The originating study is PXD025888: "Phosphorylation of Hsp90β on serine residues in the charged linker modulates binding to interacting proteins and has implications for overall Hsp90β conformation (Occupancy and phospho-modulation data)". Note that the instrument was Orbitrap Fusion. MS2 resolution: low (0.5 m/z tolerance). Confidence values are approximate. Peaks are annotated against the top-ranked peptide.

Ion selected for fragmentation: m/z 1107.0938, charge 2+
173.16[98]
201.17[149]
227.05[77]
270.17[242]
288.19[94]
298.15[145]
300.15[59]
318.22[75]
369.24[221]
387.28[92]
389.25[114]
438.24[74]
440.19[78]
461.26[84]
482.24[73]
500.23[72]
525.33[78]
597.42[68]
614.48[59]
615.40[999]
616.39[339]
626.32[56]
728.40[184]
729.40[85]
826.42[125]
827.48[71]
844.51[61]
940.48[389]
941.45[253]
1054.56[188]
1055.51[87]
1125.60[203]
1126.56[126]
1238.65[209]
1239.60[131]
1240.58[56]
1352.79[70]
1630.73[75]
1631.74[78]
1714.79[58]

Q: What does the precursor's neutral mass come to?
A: With 1.00728 as the proton mass, (m/z − 1.00728) × 2 = 2212.173 Da.

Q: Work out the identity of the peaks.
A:
mz,ion
318.22,y2+
389.25,y3+
615.40,y5+
728.40,y6+
940.48,y8+
1054.56,y9+
1125.60,y10+
1238.65,y11+
201.17,b2+
288.19,b3+
387.28,b4+
300.15,y2-H2O+
597.42,y5-H2O+
826.42,y7-NH3+
270.17,b3-H2O+
369.24,b4-H2O+
482.24,b5-H2O+
844.51,b9-H2O+
1352.79,b14-H2O+
173.16,a2+
616.39,y5+ iso1
729.40,y6+ iso1
827.48,y7-NH3+ iso1
941.45,y8+ iso1
1055.51,y9+ iso1
1126.56,y10+ iso1
1239.60,y11+ iso1

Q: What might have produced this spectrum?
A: SLSVLSSSTIIANPDIPEAYK[+8.0142] 99%

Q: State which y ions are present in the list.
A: y2, y3, y5, y6, y8, y9, y10 and y11.

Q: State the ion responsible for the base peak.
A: Ion y5+ is the peak at m/z 615.40: the last 5 residues (PEAYK), charge 1+.